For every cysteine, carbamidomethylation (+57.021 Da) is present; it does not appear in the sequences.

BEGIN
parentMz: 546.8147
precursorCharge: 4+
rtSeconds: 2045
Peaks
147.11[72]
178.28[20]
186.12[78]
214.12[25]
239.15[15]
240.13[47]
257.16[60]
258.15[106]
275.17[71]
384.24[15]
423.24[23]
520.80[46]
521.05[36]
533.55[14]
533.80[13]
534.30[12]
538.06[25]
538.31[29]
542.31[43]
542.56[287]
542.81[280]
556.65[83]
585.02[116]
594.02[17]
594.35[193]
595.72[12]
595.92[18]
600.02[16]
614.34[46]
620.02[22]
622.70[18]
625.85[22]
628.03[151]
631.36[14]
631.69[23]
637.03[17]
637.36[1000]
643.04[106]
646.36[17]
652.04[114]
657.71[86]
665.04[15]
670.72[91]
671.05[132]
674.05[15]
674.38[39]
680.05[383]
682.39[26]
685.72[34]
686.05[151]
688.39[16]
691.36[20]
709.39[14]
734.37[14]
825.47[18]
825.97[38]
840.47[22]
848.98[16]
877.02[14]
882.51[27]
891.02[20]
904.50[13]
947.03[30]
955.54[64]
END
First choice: NVIGARRASWRIISSIEQK
Match probability: 0.99
Other candidates: none
Monoisotopic mass: 2183.2287 Da; Mass error: +0.4 ppm; Intensity explained: 67%; Bond coverage: 9 of 18; Precursor neutral mass: 2183.230 Da
Peaks accounted for: 147.11 y1; 275.17 y2; 691.36 y6; 709.39 y12²⁺; 620.02 y16³⁺; 657.71 y17³⁺; 214.12 b2; 384.24 b7²⁺; 423.24 b11³⁺; 556.65 b15³⁺; 891.02 b16²⁺; 594.35 b16³⁺; 955.54 b17²⁺; 637.36 b17³⁺; 680.05 b18³⁺; 257.16 y2-H2O; 258.15 y2-NH3; 625.85 b11-NH3²⁺; 682.39 b12-NH3²⁺; 825.47 b15-H2O²⁺; 825.97 b15-NH3²⁺; 882.51 b16-NH3²⁺; 947.03 b17-NH3²⁺; 186.12 a2; 542.31 prec-H2O⁴⁺; 542.56 prec-NH3⁴⁺; 542.81 prec-NH3⁴⁺+i

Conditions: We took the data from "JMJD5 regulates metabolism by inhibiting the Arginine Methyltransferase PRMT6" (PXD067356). Species in the dataset: Homo sapiens and Mus musculus. Experimental condition: genotype: JMJD5 catalytically dead mutant. Digestion: trypsin. The fragmentation method was HCD, and the measurements were made on Orbitrap Fusion Lumos.